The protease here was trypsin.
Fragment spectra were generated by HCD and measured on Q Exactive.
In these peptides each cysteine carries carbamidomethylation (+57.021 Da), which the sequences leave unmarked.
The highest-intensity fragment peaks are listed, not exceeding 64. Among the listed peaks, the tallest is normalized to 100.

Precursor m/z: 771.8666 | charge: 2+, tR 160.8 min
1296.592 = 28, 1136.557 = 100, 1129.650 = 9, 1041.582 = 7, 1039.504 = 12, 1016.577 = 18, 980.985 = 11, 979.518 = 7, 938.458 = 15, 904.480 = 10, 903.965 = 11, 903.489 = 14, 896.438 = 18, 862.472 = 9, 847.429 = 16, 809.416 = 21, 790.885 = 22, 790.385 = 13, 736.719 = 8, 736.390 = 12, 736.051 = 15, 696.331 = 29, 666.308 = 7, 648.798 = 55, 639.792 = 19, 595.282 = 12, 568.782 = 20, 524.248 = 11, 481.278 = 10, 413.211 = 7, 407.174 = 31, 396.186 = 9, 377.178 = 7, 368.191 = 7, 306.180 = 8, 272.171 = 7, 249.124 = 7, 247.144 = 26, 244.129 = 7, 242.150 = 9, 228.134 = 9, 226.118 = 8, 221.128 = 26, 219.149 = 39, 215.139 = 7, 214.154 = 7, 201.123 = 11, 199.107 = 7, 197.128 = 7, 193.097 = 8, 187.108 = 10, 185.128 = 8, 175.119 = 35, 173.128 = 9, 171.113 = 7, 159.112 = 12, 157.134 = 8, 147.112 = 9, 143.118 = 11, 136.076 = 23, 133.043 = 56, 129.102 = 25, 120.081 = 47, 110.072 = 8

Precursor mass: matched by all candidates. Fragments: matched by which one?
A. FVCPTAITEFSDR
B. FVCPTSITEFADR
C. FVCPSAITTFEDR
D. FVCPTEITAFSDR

D, namely FVCPTEITAFSDR.

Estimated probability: 0.99
Fragment assignments: 120.081 [imm(F)], 133.043 [imm(C(cam))], 171.113 [int PT-CO], 175.119 [y1], 197.128 [int IT-H2O], 199.107 [int PT], 215.139 [int IT], 219.149 [a2], 247.144 [b2], 377.178 [y3], 407.174 [b3], 524.248 [y4], 568.782 [y10++], 595.282 [y5], 639.792 [y11-H2O++], 648.798 [y11++], 696.331 [y6], 809.416 [y7], 938.458 [y8], 1039.504 [y9], 1136.557 [y10], 1296.592 [y11]